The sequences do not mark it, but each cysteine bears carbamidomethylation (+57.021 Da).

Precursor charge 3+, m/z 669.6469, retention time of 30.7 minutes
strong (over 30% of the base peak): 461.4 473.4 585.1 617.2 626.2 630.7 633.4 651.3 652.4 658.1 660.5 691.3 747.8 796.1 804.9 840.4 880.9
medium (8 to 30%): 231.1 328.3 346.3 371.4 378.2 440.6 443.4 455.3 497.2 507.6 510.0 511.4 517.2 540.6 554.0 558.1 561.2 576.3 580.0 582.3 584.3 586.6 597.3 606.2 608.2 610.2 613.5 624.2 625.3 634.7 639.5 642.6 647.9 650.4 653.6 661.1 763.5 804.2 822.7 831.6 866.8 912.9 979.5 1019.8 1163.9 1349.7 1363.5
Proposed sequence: NNVANIN[+0.9840]CSPSGTCGITVK, fairly high, 95%
Modified residues: deamidation on N7
Monoisotopic mass: 2005.9197 Da
Mass error: -0.4 ppm
Matched intensity: 16%
Backbone bonds with an ion: 7 of 18
Observed mass: 2005.919 Da
Order not fixed by the main ion series: N1-V3, N7-C8, S9-S11, G12-C14, G15-K19
Fragment matches: {"840.4": "y16^2", "691.3": "y13^2", "804.9": "y15^2", "747.8": "y14^2", "626.2": "b6", "554.0": "y11^2", "328.3": "b3", "586.6": "b11^2", "517.2": "y5", "443.4": "y4-NH3", "606.2": "b12-H2O^2"}

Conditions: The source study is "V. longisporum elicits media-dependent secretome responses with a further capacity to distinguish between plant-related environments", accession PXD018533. The sample was sourced from Verticillium longisporum. Sample conditions: strain: Vl43; material: culture supernatant (exoproteome); medium: simulated xylem medium; time: 4 days in test medium after 4 days pre-culture. The peptides come from proteins digested with trypsin. Mass spectrometer LTQ Orbitrap Velos, fragmentation CID. Low-resolution MS/MS; allow 0.5 m/z on fragment masses.